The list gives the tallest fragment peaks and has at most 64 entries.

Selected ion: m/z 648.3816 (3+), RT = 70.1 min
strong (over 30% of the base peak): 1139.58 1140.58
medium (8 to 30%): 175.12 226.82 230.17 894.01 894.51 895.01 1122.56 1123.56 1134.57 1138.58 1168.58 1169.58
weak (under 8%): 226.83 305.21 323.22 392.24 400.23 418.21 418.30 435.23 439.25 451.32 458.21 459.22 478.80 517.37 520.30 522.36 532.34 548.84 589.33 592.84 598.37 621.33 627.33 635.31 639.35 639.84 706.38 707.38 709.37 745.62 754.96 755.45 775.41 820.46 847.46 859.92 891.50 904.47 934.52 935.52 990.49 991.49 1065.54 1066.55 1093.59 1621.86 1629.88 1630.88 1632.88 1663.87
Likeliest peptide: [+304.2071]-LMK[+304.2071]DVIAEPYR
Estimated confidence: probable
Modified residues: a TMTpro tag on the N-terminus and a TMTpro tag on K3
Error: +1.2 ppm
Cleavages seen: 6 of 10
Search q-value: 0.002
Order not shown by the fragments: M2-D4, A7-E8, P9-Y10
Assigned peaks:
mz,ion
175.12,y1
435.23,y3
548.84,b4²⁺
305.21,whole tag
847.46,y7
598.37,b5²⁺
418.30,b1
418.21,y3-NH3
635.31,y5
754.96,b8²⁺

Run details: Peptides were produced with trypsin as the protease. The instrument in this experiment was Orbitrap Fusion Lumos.